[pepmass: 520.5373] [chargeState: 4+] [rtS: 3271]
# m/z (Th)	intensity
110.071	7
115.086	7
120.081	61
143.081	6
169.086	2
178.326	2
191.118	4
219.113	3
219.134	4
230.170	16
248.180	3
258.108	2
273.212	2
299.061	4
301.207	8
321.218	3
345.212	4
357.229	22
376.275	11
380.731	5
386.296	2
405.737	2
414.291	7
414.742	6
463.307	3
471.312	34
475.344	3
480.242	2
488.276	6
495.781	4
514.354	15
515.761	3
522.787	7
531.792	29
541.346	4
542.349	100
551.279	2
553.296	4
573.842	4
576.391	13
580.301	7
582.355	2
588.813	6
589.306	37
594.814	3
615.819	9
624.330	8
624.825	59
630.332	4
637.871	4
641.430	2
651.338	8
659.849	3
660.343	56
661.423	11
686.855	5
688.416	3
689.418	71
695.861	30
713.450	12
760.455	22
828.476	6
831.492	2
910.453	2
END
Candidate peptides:
* (tmt)-AIGAFAAADSFDHK(lac)K(tmt), probability 75%
Observed mass: 2078.120 Da
Peak annotations:
* 542.349 = b4
* 689.418 = b5
* 120.081 = immonium F
* 624.825 = y8^2
* 660.343 = y9^2
* 589.306 = y7^2
* 471.312 = b3
* 695.861 = y10^2
* 531.792 = y6^2
* 357.229 = y3^2
* 760.455 = b6
* 230.170 = tag ion
* 514.354 = a4
* 576.391 = y2
* 713.450 = y3
* 661.423 = a5
* 376.275 = y1
* 615.819 = y8-18^2
* 301.207 = b1
* 651.338 = y9-18^2
* 414.291 = b2
* 522.787 = y6-18^2
* 110.071 = immonium H
* 580.301 = y7-18^2
* 115.086 = internal AA-28
* 414.742 = y4^2
* 488.276 = y5^2
* 828.476 = y4
* 143.081 = internal AA
* 686.855 = y10-18^2
* 191.118 = internal AF-28
* 219.113 = internal AF
* 831.492 = b7
* 405.737 = y4-18^2
* 386.296 = a2
* 273.212 = a1
* 258.108 = internal AAD

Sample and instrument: Origin (species): Mus musculus. Recorded for this sample: strain: C57BL/6J; material: quadriceps muscle; extract: TiO2 phosphopeptide enrichment (acetyl-lysine flow-through); sex: female; mixed groups: young, aged, aged + Corylin, pooled reference. The proteins were cleaved with trypsin. Which instrument? Orbitrap Fusion Lumos.